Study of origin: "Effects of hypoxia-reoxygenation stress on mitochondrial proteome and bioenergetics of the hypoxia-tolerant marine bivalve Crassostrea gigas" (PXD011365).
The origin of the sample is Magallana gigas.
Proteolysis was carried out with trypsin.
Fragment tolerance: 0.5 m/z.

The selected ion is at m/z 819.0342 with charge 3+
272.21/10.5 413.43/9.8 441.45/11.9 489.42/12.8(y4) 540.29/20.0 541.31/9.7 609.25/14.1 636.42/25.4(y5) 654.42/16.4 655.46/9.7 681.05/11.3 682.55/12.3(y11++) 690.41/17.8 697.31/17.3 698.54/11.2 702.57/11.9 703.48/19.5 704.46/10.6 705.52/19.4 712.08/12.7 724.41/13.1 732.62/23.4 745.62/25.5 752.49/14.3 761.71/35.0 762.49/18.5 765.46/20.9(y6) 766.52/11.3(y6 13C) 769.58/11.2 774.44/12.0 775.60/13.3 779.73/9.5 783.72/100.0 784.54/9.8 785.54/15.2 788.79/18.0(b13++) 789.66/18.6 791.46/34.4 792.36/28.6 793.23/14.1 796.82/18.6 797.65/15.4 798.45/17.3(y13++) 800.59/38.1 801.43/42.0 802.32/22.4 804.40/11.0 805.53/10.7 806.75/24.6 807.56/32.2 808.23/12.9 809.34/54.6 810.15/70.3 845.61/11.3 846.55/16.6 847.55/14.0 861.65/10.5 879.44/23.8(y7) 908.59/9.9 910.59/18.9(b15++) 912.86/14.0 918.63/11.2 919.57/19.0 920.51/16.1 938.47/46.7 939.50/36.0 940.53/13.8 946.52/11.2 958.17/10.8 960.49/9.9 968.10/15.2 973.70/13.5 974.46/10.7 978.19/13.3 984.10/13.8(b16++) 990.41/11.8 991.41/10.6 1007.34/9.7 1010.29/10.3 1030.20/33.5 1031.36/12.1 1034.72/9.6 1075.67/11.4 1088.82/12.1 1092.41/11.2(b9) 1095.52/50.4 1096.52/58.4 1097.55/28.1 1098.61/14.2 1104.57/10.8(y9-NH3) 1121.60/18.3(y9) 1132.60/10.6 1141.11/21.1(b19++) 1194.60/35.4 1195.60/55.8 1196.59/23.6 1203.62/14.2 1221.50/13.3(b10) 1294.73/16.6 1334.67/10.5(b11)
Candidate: LEEQMNDMTELNQNEFSNLR
Posterior probability: 99%
Chemical formula: C100H159N29O39S2; Theoretical neutral mass: 2454.0791 Da; Mass error: +0.7 ppm; Matched intensity: 13%; Order not shown by the fragments: L1-D7, M8-T9, N12-Q13, S17-L19